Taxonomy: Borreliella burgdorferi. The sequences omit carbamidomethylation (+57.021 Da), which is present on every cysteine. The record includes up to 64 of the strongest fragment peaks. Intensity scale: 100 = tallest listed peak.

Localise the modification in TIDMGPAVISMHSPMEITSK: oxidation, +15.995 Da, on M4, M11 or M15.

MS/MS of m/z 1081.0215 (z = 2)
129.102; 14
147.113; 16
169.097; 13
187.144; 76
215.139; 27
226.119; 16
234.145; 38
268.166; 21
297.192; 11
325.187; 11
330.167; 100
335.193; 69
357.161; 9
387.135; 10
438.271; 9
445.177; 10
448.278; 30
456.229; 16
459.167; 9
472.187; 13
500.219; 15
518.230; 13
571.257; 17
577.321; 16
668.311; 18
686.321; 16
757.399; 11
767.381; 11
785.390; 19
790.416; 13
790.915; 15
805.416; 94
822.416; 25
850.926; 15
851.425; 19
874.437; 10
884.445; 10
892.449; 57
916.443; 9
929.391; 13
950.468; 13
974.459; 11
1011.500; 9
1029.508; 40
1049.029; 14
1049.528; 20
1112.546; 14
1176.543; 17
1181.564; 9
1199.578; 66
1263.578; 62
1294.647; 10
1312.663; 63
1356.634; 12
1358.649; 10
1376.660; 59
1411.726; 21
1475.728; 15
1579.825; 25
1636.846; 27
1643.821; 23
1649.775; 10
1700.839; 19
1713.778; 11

A fit to y7+ at 805.416, y8+ at 892.449 and y9+ at 1029.508 is obtained with M11 and not with M15. The ions y15++ at 822.416, y11+ at 1263.578 and y12+ at 1376.660 fit M11 and not M4. M11 is the modified position, so the peptide reads TIDMGPAVISM(+15.99)HSPMEITSK.

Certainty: 99%
Ion assignments:
y1+: 147.11
y2+: 234.15
y3+: 335.19
y4+: 448.28
y5+: 577.32
y7+: 805.42
y8+: 892.45
y9+: 1029.51
y10+: 1176.54
y11+: 1263.58
y12+: 1376.66
y13+: 1475.73
y15+: 1643.82
y15++: 822.42
y16+: 1700.84
y16++: 850.93
y17++: 916.44
b2+: 215.14
b3+: 330.17
b5+: 518.23
b7+: 686.32
b8+: 785.39
b13+: 1356.63
b16+: 1713.78
y1-H2O+: 129.10
y8-H2O+: 874.44
y9-H2O+: 1011.50
y10-CH4SO+: 1112.55
y11-CH4SO+: 1199.58
y12-CH4SO+: 1312.66
y12-H2O+: 1358.65
y13-CH4SO+: 1411.73
y15-CH4SO+: 1579.83
y15-CH4SO++: 790.42
y16-CH4SO+: 1636.85
y17-CH4SO++: 884.45
b5-H2O+: 500.22
b7-H2O+: 668.31
b8-H2O+: 767.38
b16-CH4SO+: 1649.78
a2+: 187.14
a8+: 757.40
prec-CH4SO++: 1049.03
PA internal: 169.10
GPA internal: 226.12
PAV internal: 268.17
GPAV internal: 325.19
MGPA internal: 357.16
SPME internal: 445.18
SM(+15.99)HS internal: 459.17
y15-CH4SO++ isotope: 790.92
y16++ isotope: 851.43
prec-CH4SO++ isotope: 1049.53